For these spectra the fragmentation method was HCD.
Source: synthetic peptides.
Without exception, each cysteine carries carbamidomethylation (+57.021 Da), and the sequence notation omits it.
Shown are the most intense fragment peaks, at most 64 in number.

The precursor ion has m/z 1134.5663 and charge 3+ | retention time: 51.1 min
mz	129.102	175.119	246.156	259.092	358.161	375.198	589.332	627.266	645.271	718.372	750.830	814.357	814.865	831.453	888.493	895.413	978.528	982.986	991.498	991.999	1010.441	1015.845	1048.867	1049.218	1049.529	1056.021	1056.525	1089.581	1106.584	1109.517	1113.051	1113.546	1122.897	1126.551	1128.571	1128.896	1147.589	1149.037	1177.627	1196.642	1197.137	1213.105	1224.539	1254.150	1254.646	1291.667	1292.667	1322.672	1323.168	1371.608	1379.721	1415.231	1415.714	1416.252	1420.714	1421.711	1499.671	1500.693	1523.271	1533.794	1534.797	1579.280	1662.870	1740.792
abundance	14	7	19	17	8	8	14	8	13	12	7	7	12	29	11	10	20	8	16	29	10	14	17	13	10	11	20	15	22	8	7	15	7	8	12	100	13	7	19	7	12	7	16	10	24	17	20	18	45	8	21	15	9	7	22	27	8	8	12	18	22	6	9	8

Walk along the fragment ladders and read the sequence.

Neutral mass 3400.677 Da (precursor m/z 1134.5663, 3+).

The y ions, taken from the C-terminus, build up from water plus a proton (19.018):
y1 175.119: +156.101 = R
y2 246.156: +71.037 = A
y3 375.198: +129.042 = E
y5 589.332: +214.134 = possibly L/I + T (order not shown)
y6 718.372: +129.040 = E
y7 831.453: +113.081 = L/I
y8 978.528: +147.075 = F
y9 1106.584: +128.056 = Q
y10 1177.627: +71.043 = A
y11 1291.667: +114.040 = N
y12 1420.714: +129.047 = E
y13 1533.794: +113.080 = L/I
Going from the last y ion to the whole peptide (MH+): 1867.89 = a stretch that the mass alone does not identify

b series, reading in from the N-terminus, initial value a proton (1.007):
b2 259.092: +258.085 = a mass that would fit E + E
b3 358.161: +99.069 = V
b? 645.271: +287.110 = possibly T + W (order not shown)
b? 895.413: +250.142 = possibly H + L/I (order not shown)
b? 1010.441: +115.028 = D
b? 1109.517: +99.076 = V
b? 1224.539: +115.022 = D
b? 1371.608: +147.069 = F
b? 1499.671: +128.063 = Q

Given the precursor mass, the b ion at 1499.671 and the y ion at 1533.794 break bonds that are 369.23 apart: a stretch that the mass alone does not identify

Partial sequence: {258.085}V{287.110}{250.142}DVDFQ{369.23}LENAQFLE{214.134}EAR. Read L as L or I.

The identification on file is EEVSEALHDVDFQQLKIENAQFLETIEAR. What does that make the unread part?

258.085 Da is EE, whose residues add up to 258.085.
287.110 Da is SEA, whose residues add up to 287.112.
250.142 Da is LH, whose residues add up to 250.143.
369.23 Da is QLK, whose residues add up to 369.238.
214.134 Da is TI, whose residues add up to 214.132.
Total: 3400.679 Da calculated, 3400.677 Da from the precursor.

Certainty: confident, 99%
Explained peaks:
175.119,y1
246.156,y2
259.092,b2
358.161,b3
375.198,y3
589.332,y5
627.266,b6-H2O
645.271,b6
718.372,y6
814.357,b14(2+)
814.865,b14(2+) M+1
831.453,y7
895.413,b8
978.528,y8
982.986,b17-NH3(2+)
991.498,b17(2+)
991.999,b17(2+) M+1
1010.441,b9
1056.021,b18(2+)
1056.525,b18(2+) M+1
1089.581,y18(2+)
1106.584,y9
1109.517,b10
1113.051,b19(2+)
1113.546,b19(2+) M+1
1128.571,prec-H2O(3+)
1128.896,prec-NH3(3+)
1177.627,y10
1196.642,y20(2+)
1197.137,y20(2+) M+1
1224.539,b11
1254.150,y21(2+)
1254.646,y21(2+) M+1
1291.667,y11
1292.667,y11 M+1
1322.672,y22(2+)
1323.168,y22(2+) M+1
1371.608,b12
1420.714,y12
1421.711,y12 M+1
1499.671,b13
1533.794,y13
1534.797,y13 M+1
1740.792,b15